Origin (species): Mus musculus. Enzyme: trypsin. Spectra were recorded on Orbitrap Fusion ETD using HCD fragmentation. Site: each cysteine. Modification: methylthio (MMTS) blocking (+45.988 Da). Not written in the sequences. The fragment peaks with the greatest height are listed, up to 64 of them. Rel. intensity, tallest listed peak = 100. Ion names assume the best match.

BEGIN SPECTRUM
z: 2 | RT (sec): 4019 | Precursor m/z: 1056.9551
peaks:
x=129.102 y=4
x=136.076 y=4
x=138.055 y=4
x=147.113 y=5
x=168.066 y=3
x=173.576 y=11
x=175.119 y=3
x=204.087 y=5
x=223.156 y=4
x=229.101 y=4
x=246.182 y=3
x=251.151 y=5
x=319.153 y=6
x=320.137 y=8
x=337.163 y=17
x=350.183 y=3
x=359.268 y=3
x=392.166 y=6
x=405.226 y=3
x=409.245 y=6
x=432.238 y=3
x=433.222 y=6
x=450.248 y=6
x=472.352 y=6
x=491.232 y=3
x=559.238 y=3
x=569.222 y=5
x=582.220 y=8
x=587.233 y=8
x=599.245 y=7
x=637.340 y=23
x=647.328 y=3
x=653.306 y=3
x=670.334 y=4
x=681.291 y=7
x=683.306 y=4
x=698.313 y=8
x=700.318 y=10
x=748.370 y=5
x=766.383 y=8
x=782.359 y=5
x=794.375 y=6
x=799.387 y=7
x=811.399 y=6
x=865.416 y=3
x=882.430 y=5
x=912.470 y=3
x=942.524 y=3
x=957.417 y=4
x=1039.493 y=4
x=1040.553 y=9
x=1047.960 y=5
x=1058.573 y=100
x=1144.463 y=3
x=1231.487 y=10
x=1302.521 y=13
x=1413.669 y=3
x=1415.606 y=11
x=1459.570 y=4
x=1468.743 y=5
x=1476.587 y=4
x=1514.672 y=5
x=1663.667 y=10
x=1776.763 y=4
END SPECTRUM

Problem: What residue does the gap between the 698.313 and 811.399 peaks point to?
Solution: They sit 113.086 apart, and that matches leucine or isoleucine (L/I) (residue mass 113.084).

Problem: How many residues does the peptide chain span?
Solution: 18 residues in total.

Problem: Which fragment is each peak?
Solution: [(147.113, "y1"), (246.182, "y2"), (409.245, "y3"), (637.340, "y5"), (766.383, "y6"), (1231.487, "y10"), (1302.521, "y11"), (1415.606, "y12"), (1514.672, "y13"), (1663.667, "y14"), (1776.763, "y15"), (957.417, "y16 2+"), (337.163, "b3"), (450.248, "b4"), (599.245, "b5"), (698.313, "b6"), (811.399, "b7"), (882.430, "b8"), (1476.587, "b13"), (129.102, "y1-H2O"), (748.370, "y6-H2O"), (319.153, "b3-H2O"), (320.137, "b3-NH3"), (432.238, "b4-H2O"), (433.222, "b4-NH3"), (582.220, "b5-NH3"), (681.291, "b6-NH3"), (794.375, "b7-NH3"), (865.416, "b8-NH3"), (1047.960, "p-H2O 2+"), (223.156, "HL-CO internal"), (229.101, "PM internal"), (251.151, "HL internal"), (392.166, "PMY internal"), (491.232, "PMYV internal"), (136.076, "imm. Y")]

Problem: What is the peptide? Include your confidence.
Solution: QAHLCVLASNCDEPMYVK
Chance of being right: 99%

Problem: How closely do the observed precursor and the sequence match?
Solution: The error is -0.7 ppm relative to the theoretical m/z of 1056.9558.

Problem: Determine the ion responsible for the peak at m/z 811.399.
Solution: Identity of m/z 811.399: b7 - the first 7 residues (QAHLCVL), charge 1+.